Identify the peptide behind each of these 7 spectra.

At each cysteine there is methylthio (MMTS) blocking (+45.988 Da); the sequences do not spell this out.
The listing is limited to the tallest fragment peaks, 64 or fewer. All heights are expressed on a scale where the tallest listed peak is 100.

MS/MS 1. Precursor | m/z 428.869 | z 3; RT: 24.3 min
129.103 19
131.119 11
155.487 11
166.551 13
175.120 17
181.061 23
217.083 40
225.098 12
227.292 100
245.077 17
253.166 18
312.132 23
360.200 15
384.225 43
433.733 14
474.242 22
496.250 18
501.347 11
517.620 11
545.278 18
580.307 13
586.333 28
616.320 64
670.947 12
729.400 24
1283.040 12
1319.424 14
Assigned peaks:
y1	175.120
y3	360.200
y4	474.242
y5	545.278
y6	616.320
y7	729.400
y8²⁺	433.733
b2	245.077
a2	217.083
internal SSH	312.132
Proposed sequence: DESSHIAANGQR
Posterior probability: 99%
Alternatives: none in contention
Cleavages seen: 8 of 11
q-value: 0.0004
Neutral mass: 1283.585 Da

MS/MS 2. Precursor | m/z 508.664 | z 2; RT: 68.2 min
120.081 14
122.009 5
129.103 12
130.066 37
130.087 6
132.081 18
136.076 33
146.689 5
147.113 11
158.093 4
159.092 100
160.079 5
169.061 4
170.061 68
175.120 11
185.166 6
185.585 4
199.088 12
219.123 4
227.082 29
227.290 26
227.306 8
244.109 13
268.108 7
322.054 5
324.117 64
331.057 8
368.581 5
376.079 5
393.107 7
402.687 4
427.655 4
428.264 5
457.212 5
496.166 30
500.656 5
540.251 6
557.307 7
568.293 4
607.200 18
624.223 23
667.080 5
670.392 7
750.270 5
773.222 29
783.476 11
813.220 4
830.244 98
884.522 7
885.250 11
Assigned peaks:
y1	175.120
y2	324.117
y4	496.166
y5	624.223
y6	773.222
y7	830.244
b2	244.109
b3	393.107
y1-NH3	158.093
y5-NH3	607.200
y7-NH3	813.220
internal GDC	322.054
immonium W	159.092
Proposed sequence: WGCQGDCR
Posterior probability: 99%
Alternatives: none in contention
Cleavages seen: 6 of 7
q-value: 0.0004
Neutral mass: 1015.313 Da

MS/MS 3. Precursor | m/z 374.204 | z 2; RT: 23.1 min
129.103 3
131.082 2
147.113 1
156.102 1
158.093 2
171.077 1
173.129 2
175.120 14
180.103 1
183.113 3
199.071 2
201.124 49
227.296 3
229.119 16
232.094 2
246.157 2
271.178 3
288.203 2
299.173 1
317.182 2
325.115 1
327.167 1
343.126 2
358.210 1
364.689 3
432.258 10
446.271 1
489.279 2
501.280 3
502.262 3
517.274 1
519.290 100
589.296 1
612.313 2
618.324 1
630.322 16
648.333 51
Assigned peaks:
y1	175.120
y2	288.203
y4	432.258
y5	519.290
y6	648.333
b2	229.119
y1-NH3	158.093
y2-NH3	271.178
y3-NH3	358.210
y5-H2O	501.280
y5-NH3	502.262
y6-H2O	630.322
a2	201.124
internal SGS	232.094
Proposed sequence: VESGSIR
Posterior probability: 98%
Alternatives: none in contention
Cleavages seen: 5 of 6
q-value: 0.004
Neutral mass: 746.393 Da

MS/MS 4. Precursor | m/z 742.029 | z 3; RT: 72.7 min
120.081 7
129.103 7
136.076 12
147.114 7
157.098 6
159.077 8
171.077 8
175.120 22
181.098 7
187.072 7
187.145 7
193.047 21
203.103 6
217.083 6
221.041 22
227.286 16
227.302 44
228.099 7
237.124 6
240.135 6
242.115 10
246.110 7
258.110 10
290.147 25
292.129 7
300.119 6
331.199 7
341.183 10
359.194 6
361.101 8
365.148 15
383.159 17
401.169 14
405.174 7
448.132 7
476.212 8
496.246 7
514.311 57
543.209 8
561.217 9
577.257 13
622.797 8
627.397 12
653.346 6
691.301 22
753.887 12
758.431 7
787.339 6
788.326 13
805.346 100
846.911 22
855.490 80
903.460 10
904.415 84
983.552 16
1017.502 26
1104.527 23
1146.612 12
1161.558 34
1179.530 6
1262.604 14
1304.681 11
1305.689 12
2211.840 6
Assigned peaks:
y1	147.114
y4	514.311
y5	627.397
y6	758.431
y7	855.490
y8	983.552
y9	1146.612
y11	1304.681
y13²⁺	753.887
y15²⁺	846.911
y16²⁺	903.460
b2	217.083
y1-H2O	129.103
b3-H2O	300.119
b4-H2O	401.169
internal GEA	258.110
immonium Y	136.076
y11+i	1305.689
Proposed sequence: ESTTLGEAMGTYQPMIPNRK
Posterior probability: 99%
Alternatives: none in contention
Cleavages seen: 12 of 19
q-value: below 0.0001
Neutral mass: 2223.065 Da

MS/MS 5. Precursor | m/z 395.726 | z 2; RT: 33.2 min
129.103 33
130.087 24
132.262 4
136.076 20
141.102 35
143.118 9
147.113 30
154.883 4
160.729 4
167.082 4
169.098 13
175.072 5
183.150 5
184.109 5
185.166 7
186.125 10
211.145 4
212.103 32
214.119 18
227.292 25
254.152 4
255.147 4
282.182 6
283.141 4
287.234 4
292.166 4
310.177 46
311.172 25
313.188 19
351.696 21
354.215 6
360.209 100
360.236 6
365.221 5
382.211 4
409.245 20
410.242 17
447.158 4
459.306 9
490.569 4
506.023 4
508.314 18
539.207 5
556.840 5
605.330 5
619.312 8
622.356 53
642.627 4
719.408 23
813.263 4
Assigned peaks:
y1	147.113
y2	310.177
y3	409.245
y4	508.314
y5	622.356
y6	719.408
y6²⁺	360.209
b2	169.098
b3	283.141
b4	382.211
y1-H2O	129.103
y1-NH3	130.087
y2-H2O	292.166
y5-NH3	605.330
y6-NH3²⁺	351.696
a2	141.102
a3	255.147
a4	354.215
internal PN-CO	184.109
internal NV-CO	186.125
internal PN	212.103
internal NV	214.119
internal PNV	311.172
internal NVV	313.188
internal PNVV	410.242
immonium Y	136.076
Proposed sequence: APNVVYK
Posterior probability: 99%
Alternatives: none in contention
Cleavages seen: 6 of 6
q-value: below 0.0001
Neutral mass: 789.437 Da

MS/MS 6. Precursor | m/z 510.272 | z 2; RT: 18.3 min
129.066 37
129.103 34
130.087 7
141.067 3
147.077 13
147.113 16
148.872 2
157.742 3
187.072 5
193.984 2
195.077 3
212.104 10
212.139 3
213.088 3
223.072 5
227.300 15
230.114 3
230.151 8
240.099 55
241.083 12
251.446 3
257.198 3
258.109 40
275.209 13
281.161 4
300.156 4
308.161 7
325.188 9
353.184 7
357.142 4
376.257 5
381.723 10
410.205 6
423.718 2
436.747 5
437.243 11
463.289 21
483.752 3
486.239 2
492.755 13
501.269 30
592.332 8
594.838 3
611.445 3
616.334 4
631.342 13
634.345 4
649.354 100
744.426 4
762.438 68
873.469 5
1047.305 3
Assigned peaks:
y1	147.113
y2	275.209
y3	376.257
y4	463.289
y5	592.332
y6	649.354
y7	762.438
y7²⁺	381.723
b2	258.109
y1-H2O	129.103
y1-NH3	130.087
y2-H2O	257.198
y6-H2O	631.342
y7-H2O	744.426
y8-NH3	873.469
y8-H2O²⁺	436.747
y8-NH3²⁺	437.243
b2-H2O	240.099
b2-NH3	241.083
b3-H2O	353.184
b4-H2O	410.205
a2	230.114
p-H2O²⁺	501.269
internal GE	187.072
internal TK-H2O	212.139
internal TK	230.151
internal IGE	300.156
Proposed sequence: EQIGESTKK
Posterior probability: 99%
Alternatives: none in contention
Cleavages seen: 7 of 8
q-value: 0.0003
Neutral mass: 1018.529 Da

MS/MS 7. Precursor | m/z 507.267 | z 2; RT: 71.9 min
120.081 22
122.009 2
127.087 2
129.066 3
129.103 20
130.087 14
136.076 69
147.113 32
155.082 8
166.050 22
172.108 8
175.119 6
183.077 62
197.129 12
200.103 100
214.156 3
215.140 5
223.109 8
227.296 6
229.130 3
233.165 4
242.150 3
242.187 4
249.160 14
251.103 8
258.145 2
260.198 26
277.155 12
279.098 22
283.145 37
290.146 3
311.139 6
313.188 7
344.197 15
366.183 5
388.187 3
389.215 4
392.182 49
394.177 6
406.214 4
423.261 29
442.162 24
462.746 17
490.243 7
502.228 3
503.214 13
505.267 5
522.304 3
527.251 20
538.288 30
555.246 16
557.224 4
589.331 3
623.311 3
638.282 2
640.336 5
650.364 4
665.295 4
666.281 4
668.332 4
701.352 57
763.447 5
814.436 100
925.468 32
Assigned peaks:
y1	147.113
y2	260.198
y3	423.261
y4	538.288
y5	701.352
y6	814.436
b2	200.103
b3	313.188
y1-H2O	129.103
y1-NH3	130.087
y2-H2O	242.187
y7-NH3	925.468
y7-H2O²⁺	462.746
b2-NH3	183.077
a2	172.108
internal QL-CO	214.156
internal QL	242.150
internal LY-CO	249.160
internal YD-CO	251.103
internal LY	277.155
internal YD	279.098
internal LYD	392.182
internal YDY	442.162
internal LYDY	555.246
immonium Y	136.076
Proposed sequence: AQLYDYLK
Posterior probability: 99%
Alternatives: none in contention
Cleavages seen: 6 of 7
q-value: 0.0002
Neutral mass: 1012.519 Da

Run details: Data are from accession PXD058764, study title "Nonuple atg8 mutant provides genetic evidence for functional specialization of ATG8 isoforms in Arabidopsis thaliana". organism=Arabidopsis thaliana. Seedlings in ½ MS or nitrogen-free ½ MS overnight, 50 µM biotin 1 h; streptavidin pull-down, on-bead trypsin digestion; nanoLC C18 120 min gradient, Orbitrap Exploris 480 DDA with FAIMS (CV −45/−60/−75 V). Sample details: strain: Col-0; material: seedlings, 7-day-old; extract: streptavidin pull-down of biotinylated proteins, on-bead trypsin digest. The digest was prepared with trypsin. MS2 spectra: HCD, acquired on Orbitrap Exploris 480.